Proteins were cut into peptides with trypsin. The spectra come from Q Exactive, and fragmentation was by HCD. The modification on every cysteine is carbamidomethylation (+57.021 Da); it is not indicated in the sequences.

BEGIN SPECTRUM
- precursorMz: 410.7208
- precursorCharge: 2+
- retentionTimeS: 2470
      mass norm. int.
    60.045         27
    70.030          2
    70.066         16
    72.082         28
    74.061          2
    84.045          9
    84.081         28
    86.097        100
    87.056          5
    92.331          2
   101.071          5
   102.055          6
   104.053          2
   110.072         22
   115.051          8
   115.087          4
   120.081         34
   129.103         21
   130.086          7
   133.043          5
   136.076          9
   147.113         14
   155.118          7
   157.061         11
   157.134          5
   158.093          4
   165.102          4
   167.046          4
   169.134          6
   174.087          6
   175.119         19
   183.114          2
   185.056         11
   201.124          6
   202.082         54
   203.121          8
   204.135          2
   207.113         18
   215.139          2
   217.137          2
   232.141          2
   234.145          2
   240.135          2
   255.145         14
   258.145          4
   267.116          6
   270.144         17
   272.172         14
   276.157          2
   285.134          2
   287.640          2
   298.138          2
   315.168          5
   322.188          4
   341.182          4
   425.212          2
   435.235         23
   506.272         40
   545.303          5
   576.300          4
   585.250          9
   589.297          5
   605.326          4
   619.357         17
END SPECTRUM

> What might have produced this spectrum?
NSISFPR (85%)

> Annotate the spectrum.
86.097 imm L/I | 202.082 b2 | 506.272 y4 | 120.081 imm F | 60.045 imm S | 175.119 y1 | 619.357 y5 | 70.066 imm P | 255.145 y2-NH3 | 272.172 y2 | 185.056 b2-NH3 | 174.087 a2 | 201.124 internal SI | 315.168 b3 | 87.056 a1 | 158.093 y1-NH3 | 298.138 b3-NH3 | 183.114 internal SI-H2O